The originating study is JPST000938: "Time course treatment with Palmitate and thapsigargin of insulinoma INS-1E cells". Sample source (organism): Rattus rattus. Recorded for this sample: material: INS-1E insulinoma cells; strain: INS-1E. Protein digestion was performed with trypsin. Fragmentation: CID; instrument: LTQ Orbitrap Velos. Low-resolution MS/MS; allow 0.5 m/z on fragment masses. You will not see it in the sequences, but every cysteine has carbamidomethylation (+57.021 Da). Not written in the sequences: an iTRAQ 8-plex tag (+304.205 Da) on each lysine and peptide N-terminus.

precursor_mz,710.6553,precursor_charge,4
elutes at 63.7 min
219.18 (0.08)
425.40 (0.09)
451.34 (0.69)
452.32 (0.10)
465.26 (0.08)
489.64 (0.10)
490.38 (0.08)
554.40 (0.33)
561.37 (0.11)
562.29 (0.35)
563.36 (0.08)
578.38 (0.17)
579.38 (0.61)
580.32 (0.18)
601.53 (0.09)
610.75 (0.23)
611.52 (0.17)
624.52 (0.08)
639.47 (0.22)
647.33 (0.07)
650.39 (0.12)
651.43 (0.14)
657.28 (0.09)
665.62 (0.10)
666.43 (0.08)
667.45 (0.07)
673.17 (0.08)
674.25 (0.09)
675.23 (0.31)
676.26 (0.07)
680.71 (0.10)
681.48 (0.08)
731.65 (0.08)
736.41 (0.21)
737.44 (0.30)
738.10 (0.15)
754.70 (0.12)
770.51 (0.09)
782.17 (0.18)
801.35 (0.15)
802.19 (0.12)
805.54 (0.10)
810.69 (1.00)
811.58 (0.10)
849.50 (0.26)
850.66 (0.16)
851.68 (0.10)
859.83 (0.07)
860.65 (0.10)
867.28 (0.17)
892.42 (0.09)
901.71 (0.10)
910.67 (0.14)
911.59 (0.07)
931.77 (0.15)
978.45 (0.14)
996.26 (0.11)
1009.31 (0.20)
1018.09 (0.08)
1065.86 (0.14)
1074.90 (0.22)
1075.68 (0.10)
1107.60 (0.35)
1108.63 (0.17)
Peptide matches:
* CLSALEELGTLQVTSQILQK (near certain, 99%)
Modified residues: only the fixed ones
Elemental formula: C110[13C]14H215N31[15N]2O39S
Calculated monoisotopic mass: 2838.5986 Da
Precursor mass error: -2.3 ppm
Matched intensity: 61%
Precursor neutral mass: 2838.592 Da
Order not fixed by the main ion series: S3-A4, L8-G9, Q12-T14, S15-Q16
Annotation: 810.69 (y12^2 or b12^2); 451.34 (y1); 579.38 (y2); 1107.60 (b7); 554.40 (b7^2); 675.23 (y9^2); 737.44 (b11-H2O^2); 849.50 (b5); 1074.90 (b17^2); 736.41 (b4); 782.17 (y11^2); 580.32 (y2 M+1); 578.38 (b2); 867.28 (y13^2); 1108.63 (b7 M+1); 850.66 (b5 M+1); 931.77 (y14^2); 910.67 (b14^2); 978.45 (b6); 561.37 (y2-H2O or y7^2); 996.26 (y15^2); 805.54 (y4); 452.32 (y1 M+1); 901.71 (b14-H2O^2); 465.26 (b1); 731.65 (y10^2); 1018.09 (b16^2); 647.33 (b3-H2O)